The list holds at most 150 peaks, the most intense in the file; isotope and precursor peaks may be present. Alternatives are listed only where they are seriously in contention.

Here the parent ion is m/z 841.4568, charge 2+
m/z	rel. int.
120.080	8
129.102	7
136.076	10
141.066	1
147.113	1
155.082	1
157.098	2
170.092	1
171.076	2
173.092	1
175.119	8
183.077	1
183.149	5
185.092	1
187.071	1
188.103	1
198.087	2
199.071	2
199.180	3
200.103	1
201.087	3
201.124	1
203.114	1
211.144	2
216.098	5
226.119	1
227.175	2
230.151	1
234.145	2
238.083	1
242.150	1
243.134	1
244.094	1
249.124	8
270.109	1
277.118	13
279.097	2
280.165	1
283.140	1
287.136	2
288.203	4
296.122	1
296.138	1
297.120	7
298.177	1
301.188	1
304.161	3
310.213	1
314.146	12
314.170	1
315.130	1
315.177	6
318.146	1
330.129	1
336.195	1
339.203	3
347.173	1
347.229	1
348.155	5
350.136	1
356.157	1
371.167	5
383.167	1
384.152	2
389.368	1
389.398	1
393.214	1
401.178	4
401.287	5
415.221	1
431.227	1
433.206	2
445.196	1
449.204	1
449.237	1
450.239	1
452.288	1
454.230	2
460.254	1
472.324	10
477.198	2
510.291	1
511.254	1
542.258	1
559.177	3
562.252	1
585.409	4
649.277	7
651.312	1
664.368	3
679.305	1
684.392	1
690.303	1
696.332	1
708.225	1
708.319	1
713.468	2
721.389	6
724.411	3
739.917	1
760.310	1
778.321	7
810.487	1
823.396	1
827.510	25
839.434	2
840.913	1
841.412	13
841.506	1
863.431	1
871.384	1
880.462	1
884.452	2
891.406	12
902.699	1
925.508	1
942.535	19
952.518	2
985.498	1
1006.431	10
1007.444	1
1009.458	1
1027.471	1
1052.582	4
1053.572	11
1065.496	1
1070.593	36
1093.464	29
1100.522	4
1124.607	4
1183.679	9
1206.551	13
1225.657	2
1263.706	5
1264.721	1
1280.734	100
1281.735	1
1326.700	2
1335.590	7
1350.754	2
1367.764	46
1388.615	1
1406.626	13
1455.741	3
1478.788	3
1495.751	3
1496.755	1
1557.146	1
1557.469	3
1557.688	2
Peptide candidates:
1. NAQSPIQDNQIALIR isolated at M+1 90%
Mods: none; Elemental formula: C71H121N23O24; Calculated monoisotopic mass: 1679.8955 Da; Share of listed intensity explained: 55%; Bonds covered: 12 of 14; Neutral mass: 1680.899 Da (M+1 peak); Order taken from the database: N1-Q3
What each peak is: 175.119 (y1) | 288.203 (y2) | 401.287 (y3) | 472.324 (y4) | 585.409 (y5) | 713.468 (y6) | 827.510 (y7) | 942.535 (y8) | 1070.593 (y9) | 1183.679 (y10) | 1280.734 (y11) | 1367.764 (y12) | 684.392 (y12^2) | 314.146 (b3) | 401.178 (b4) | 810.487 (y7-NH3) | 925.508 (y8-NH3) | 1052.582 (y9-H2O) | 1053.572 (y9-NH3) | 1263.706 (y11-NH3) | 1478.788 (y13-NH3) | 296.138 (b3-H2O) | 297.120 (b3-NH3) | 383.167 (b4-H2O) | 384.152 (b4-NH3) | 157.098 (int. SP-CO) | 183.149 (int. PI-CO) | 185.092 (int. SP) | 188.103 (int. QS-CO) | 198.087 (int. QS-H2O) | 199.180 (int. LI-CO) | 200.103 (int. AQ) | 211.144 (int. PI) | 216.098 (int. QS) | 227.175 (int. LI) | 242.150 (int. IQ) | 244.094 (int. QD) | 280.165 (int. SPI-H2O) | 287.136 (int. AQS) | 298.177 (int. SPI) | 339.203 (int. PIQ) | 454.230 (int. PIQD) | 696.332 (int. PIQDNQ) | 1264.721 (y11-NH3 M+1) | 1281.735 (y11 M+1)
Apparently also in the isolation window: FEAELSDIESEEER [z=2] - 277.118 (b2) | 304.161 (y2) | 348.155 (b3) | 433.206 (y3) | 477.198 (b4) | 649.277 (y5) | 778.321 (y6) | 891.406 (y7) | 1006.431 (y8) | 1093.464 (y9) | 1206.551 (y10) | 1335.590 (y11) | 1406.626 (y12)

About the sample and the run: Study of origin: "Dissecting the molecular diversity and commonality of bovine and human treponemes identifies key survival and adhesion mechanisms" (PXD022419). Sample conditions: organism: Treponema phagedenis; material: cell pellet. Protease for the digest: trypsin. Analysis was carried out on Q Exactive.